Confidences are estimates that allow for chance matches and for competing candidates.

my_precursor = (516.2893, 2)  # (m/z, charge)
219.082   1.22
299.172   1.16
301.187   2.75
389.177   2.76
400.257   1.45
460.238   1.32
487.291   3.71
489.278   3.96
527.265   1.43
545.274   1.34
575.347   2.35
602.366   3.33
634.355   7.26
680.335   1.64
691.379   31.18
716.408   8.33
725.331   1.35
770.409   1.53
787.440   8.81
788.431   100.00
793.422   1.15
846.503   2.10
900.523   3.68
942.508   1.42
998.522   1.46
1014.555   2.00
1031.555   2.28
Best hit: MLANLNLSR, probability 0.90
Modifications: none
Molecular formula: C43H78N14O13S
Monoisotopic mass: 1030.5593 Da
Precursor mass error: +4.5 ppm
Cleavages seen: 6 of 8
Residues the ladder does not order: N6-L7, S8-R9
Fragment matches: {"787.44": "y7", "716.41": "y6", "489.28": "y4", "900.52": "y8", "602.37": "y5", "770.41": "b7"}

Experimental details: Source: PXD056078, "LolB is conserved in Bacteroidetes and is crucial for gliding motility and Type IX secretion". The origin of the sample is Flavobacterium johnsoniae. Proteins were subjected to digestion with trypsin. Instrument used: timsTOF Pro.